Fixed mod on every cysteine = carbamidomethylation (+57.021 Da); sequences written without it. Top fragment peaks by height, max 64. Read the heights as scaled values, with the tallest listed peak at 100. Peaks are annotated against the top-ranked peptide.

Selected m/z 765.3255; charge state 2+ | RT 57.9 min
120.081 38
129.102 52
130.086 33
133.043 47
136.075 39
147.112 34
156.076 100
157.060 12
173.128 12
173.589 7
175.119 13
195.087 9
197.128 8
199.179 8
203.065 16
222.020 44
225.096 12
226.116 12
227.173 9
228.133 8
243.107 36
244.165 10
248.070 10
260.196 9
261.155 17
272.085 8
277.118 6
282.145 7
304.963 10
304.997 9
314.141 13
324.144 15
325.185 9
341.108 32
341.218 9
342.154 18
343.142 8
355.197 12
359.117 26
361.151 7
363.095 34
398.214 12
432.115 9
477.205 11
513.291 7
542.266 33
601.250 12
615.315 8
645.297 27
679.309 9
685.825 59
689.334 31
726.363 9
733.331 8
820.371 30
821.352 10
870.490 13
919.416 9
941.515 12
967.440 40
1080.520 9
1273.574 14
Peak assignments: 120.081 imm. F | 129.102 y1-H2O | 130.086 y1-NH3 | 133.043 imm. C(cam) | 147.112 y1 | 203.065 b2 | 261.155 y2 | 343.142 int(CSL-H2O) | 361.151 int(CSL) | 363.095 b3 | 398.214 y3 | 432.115 b4-H2O | 542.266 y5 | 689.334 y6 | 820.371 y7 | 967.440 y8 | 1080.520 y9
Proposed sequence: SDCSLFMFGSHNK (99%)
Chemical formula: C65H96N18O21S2; Calculated monoisotopic mass: 1528.6439 Da; Mass error: -4.9 ppm; Matched intensity: 38%; Bond coverage: 10 of 12; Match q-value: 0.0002; Source protein: Ribosome production factor 2 homolog (Rpf2, Q9JJ80); Protein positions: 85-97; Organism: Mus musculus; Observed mass: 1528.636 Da; Order not fixed by the main ion series: S1-D2, G9-S10

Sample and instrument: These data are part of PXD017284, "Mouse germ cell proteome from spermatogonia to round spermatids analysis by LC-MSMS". The sample material stems from Mus musculus. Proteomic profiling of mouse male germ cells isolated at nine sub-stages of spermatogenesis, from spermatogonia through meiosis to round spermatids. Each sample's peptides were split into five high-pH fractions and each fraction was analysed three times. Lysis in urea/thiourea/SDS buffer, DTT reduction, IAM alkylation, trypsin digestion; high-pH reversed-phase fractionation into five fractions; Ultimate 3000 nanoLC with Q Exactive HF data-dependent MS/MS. Experimental condition: material: male germ cells; fraction: fraction 3. Digestion enzyme: trypsin. The peptide ions were fragmented by HCD; the mass spectrometer was Q Exactive HF.